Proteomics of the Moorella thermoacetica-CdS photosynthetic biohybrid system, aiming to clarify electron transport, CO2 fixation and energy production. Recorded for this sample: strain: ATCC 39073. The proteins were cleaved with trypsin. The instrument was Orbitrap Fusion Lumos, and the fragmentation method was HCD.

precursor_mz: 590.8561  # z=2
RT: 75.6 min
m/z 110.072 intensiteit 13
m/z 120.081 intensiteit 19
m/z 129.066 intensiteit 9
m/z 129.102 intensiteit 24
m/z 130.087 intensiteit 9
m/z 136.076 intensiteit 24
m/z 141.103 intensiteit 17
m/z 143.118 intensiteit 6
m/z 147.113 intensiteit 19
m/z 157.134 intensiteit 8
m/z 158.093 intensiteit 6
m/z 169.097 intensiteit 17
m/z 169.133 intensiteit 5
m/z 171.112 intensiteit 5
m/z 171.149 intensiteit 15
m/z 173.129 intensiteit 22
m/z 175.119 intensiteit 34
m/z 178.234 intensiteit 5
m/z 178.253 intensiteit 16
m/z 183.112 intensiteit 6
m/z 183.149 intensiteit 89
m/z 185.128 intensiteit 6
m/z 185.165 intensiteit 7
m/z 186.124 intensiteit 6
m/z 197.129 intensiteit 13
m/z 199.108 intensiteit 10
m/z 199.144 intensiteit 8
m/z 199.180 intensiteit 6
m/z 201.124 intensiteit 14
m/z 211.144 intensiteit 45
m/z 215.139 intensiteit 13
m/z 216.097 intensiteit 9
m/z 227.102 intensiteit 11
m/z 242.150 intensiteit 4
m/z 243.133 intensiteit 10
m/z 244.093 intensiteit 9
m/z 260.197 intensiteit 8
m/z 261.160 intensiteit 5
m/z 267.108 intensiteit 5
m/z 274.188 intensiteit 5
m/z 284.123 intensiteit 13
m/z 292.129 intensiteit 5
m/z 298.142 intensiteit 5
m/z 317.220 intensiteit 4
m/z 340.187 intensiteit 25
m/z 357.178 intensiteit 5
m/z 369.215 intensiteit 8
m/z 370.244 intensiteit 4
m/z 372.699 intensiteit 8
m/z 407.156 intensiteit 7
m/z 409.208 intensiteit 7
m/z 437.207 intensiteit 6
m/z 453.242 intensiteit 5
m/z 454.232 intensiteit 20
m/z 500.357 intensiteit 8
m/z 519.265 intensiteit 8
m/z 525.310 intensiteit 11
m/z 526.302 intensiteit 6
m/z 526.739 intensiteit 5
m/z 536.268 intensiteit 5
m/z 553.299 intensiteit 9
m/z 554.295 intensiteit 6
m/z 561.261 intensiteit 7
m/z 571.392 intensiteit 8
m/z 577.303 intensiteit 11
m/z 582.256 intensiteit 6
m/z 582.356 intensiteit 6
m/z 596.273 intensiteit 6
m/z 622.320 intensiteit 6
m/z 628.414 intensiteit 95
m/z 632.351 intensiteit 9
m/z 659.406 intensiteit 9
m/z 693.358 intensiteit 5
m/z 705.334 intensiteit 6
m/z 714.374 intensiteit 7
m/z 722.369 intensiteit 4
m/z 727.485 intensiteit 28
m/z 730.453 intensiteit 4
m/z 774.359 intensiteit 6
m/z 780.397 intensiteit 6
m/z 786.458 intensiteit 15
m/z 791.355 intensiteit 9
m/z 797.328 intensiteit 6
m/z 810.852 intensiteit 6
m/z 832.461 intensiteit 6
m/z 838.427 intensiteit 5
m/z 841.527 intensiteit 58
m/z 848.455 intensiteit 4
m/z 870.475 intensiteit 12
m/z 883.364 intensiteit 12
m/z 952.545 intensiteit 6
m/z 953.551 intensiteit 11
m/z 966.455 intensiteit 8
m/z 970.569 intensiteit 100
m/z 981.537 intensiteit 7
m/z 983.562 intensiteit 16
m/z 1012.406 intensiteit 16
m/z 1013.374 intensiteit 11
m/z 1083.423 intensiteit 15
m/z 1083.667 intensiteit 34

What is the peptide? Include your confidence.
PLENVGALLVR
Assignment confidence: 99%

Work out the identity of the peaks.
970.569: y9 | 628.414: y6 | 183.149: a2 | 841.527: y8 | 211.144: b2 | 175.119: y1 | 727.485: y7 | 340.187: b3 | 454.232: b4 | 215.139: int LE-CO | 953.551: y9-NH3 | 243.133: int LE | 216.097: int EN-CO | 244.093: int EN | 129.066: int GA | 553.299: b5 | 571.392: y5 | 500.357: y4 | 157.134: int AL-CO | 185.128: int AL | 158.093: y1-NH3 | 437.207: b4-NH3 | 274.188: y2 | 357.178: int LEN | 536.268: b5-NH3 | 370.244: y3-NH3 | 242.150: int GAL

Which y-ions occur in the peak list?
y1, y2, y4, y5, y6, y7, y8 and y9.

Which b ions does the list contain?
b2, b3, b4 and b5.

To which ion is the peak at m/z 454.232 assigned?
m/z 454.232, ion b4, the first 4 residues (PLEN), charge 1+.